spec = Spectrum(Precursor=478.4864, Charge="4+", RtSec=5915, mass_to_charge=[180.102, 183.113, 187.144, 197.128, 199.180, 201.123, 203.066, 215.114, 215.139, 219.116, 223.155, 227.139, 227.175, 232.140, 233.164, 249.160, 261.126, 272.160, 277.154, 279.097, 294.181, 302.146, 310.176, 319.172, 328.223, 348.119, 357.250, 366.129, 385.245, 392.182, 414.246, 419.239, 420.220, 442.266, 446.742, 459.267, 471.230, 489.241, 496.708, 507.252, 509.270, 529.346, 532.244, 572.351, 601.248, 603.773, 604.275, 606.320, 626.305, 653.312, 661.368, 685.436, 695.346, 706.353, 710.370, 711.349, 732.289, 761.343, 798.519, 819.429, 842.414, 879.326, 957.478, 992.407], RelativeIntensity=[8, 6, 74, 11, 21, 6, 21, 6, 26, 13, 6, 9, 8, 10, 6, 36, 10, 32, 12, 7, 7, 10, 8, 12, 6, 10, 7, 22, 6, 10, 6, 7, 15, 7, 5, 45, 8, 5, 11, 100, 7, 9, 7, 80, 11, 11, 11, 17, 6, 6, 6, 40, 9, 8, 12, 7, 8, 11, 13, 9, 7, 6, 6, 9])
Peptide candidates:
- TLLMM[+15.9949]PHHDNVVSTSGR (0.70)
- TLLM[+15.9949]MPHHDNVVSTSGR (0.25)
Protein: Large ribosomal subunit protein uL4 (rplD, Q8KAH3)
Location: 153-169
Ion assignments for the leading candidate: 187.144 [a2], 197.128 [b2-H2O], 215.114 [y2-NH3], 215.139 [b2], 232.140 [y2], 302.146 [y3-NH3], 319.172 [y3], 328.223 [b3], 420.220 [y4], 459.267 [b4], 489.241 [b8^2], 507.252 [y5], 601.248 [int(PHHDN)], 603.773 [b10^2], 604.275 [b10^2 13C], 606.320 [y6], 653.312 [b11^2], 819.429 [y8]
Probably co-isolated: SALILGQVR, 2+, precursor 478.80. Ions: 272.160 [b3], 385.245 [b4], 572.351 [y5], 685.436 [y6], 798.519 [y7]

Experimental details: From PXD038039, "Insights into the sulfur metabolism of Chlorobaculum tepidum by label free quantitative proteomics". The specimen is from Chlorobaculum tepidum TLS. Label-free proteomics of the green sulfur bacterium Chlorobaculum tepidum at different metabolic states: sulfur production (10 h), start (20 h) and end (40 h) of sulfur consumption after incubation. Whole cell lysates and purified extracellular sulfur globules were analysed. The sample: material: whole cell lysate; time: 20 hours post incubation. Proteins were subjected to digestion with trypsin. How were the ions fragmented? By HCD.